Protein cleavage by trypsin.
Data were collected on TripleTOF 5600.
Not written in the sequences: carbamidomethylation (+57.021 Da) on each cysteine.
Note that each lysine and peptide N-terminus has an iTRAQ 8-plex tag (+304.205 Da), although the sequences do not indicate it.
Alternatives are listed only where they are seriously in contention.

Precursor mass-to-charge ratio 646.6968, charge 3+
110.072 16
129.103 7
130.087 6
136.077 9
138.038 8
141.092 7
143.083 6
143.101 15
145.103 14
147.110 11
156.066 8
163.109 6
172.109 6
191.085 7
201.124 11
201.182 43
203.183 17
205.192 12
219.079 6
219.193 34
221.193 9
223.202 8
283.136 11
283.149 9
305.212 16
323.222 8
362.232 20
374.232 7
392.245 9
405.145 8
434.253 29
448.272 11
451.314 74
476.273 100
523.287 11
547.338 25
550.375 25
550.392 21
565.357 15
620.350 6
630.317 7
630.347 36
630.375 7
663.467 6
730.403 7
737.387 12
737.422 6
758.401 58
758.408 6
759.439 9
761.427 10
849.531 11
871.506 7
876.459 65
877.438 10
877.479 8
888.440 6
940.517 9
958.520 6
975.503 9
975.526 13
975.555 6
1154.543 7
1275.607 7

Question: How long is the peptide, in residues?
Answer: Residue count: 13.

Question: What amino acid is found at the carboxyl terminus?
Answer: That is lysine (K).

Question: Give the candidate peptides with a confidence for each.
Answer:
  GNPGQISMADIVK (99%)

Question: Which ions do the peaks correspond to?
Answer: tag ion = 305.21 | b1 = 362.23 | y1 = 451.31 | b2 = 476.27 | b4 = 630.35 | y3 = 663.47 | b5 = 758.41 | y5 = 849.53 | b7-H2O = 940.52 | b7 = 958.52

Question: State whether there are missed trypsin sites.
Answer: Zero.

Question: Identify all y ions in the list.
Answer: y1, y3 and y5.

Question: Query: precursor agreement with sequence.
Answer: We calculate m/z 646.7028, so the error is -9.3 ppm.

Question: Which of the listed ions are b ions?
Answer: b1, b2, b4, b5 and b7.